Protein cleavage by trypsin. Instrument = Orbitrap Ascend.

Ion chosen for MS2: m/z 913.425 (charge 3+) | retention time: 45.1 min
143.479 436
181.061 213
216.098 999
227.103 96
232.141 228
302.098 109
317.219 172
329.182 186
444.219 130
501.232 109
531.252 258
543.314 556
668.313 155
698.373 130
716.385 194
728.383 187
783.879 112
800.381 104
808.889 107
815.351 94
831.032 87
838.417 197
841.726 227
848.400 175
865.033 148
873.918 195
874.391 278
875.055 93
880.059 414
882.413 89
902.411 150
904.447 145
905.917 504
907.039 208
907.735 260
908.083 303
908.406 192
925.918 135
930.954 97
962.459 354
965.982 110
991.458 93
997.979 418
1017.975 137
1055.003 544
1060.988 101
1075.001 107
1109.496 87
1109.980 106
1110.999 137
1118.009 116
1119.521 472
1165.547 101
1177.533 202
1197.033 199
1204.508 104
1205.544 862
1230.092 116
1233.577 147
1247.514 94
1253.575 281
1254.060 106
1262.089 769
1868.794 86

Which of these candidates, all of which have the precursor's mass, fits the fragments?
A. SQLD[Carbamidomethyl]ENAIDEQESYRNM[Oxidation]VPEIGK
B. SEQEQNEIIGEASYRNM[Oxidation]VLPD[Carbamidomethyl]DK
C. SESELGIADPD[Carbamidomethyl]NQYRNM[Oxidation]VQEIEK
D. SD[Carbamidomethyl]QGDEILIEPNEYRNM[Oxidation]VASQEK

A (SQLD[Carbamidomethyl]ENAIDEQESYRNM[Oxidation]VPEIGK). Matching b and y ions: 15 for A, 0 for B, 2 for C and 0 for D.

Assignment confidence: 90%
Assigned peaks: 216.098 -> b2; 227.103 -> int PE; 302.098 -> int D[Carbamidomethyl]E; 317.219 -> y3; 329.182 -> b3; 501.232 -> b4; 543.314 -> y5; 783.879 -> y13(2+); 815.351 -> b7; 841.726 -> y21(3+); 848.400 -> y14(2+); 873.918 -> y15-64(2+); 905.917 -> y15(2+); 962.459 -> y16(2+); 965.982 -> y17-64(2+); 997.979 -> y17(2+); 1055.003 -> y18(2+); 1110.999 -> y19-17(2+); 1119.521 -> y19(2+); 1197.033 -> y20-17(2+); 1205.544 -> y20(2+); 1230.092 -> y21-64(2+); 1253.575 -> y21-17(2+); 1262.089 -> y21(2+)